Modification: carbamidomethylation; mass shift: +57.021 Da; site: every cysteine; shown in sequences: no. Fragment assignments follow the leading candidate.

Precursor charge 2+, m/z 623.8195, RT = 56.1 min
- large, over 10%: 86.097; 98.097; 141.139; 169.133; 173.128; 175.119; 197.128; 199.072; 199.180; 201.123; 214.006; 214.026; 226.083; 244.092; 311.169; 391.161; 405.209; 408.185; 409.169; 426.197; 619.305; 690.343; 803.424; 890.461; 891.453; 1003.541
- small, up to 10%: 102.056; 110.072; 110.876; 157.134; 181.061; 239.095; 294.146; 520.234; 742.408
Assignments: y1 +R at 175.119, y3 +TE at 405.209, y4 +D at 520.234, y5 +V at 619.305, y6 +A at 690.343, y7 +I at 803.424, y8 +S at 890.461, y9 +L at 1003.541, b2 +EN at 244.092, b2-H2O at 226.083, b4-H2O at 426.197, a1 at 102.056, int. LS-CO at 173.128, int. LS at 201.123, immonium L/I at 86.097
Candidate: ENLSIAVDTER
Certainty: 98%
Modifications: none; Theoretical neutral mass: 1245.6201 Da; Precursor error: +3.5 ppm; Bond coverage: 8 of 10; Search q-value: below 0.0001; Protein: Dihydrolipoyllysine-residue succinyltransferase component of 2-oxoglutarate dehydrogenase complex (MLI01_21890, A0A4Y4BAH0); Observed mass: 1245.624 Da

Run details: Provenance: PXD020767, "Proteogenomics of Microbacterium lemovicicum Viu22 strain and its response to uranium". The biological source of the sample is Microbacterium sp. LEw-1055. Proteins separated by SDS-PAGE, bands sliced and digested with trypsin; peptides analysed by nanoLC-MS/MS on a Q Exactive HF with a 180-min gradient. Cleavage enzyme: trypsin. MS/MS acquired on Q Exactive HF.